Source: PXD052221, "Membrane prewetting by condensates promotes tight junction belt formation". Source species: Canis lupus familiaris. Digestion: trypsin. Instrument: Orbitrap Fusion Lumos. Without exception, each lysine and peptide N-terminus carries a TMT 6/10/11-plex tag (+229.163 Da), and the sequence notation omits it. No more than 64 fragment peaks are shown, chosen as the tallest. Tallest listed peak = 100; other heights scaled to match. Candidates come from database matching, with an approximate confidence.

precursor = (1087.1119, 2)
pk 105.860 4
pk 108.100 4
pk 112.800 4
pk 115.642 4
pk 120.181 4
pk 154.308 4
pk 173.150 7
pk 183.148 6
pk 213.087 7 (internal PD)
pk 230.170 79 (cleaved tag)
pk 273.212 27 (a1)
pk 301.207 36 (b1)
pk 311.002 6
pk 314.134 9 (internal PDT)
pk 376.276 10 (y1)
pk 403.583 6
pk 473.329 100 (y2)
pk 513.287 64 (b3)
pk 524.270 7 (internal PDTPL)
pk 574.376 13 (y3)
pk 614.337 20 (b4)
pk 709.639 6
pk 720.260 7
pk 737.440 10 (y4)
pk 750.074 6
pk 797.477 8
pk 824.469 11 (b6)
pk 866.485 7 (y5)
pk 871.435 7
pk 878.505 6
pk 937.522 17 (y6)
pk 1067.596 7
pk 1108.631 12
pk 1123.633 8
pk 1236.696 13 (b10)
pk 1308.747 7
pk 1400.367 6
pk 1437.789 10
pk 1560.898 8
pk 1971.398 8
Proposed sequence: APDTPLLEGIAEYTPK
Match confidence: 0.99
Modified residues: only the fixed ones
Molecular formula: C94[13C]8H163N19[15N]2O30
Mass error: +0.4 ppm
Matched intensity: 73%
Bonds covered: 10 of 15
Source protein: Transcobalamin-2 (TCN2, A0A8C0RQ11)
Location: 405-420
Protein's organism: Canis lupus
Order taken from the database: P2-D3, P5-L6, L7-I10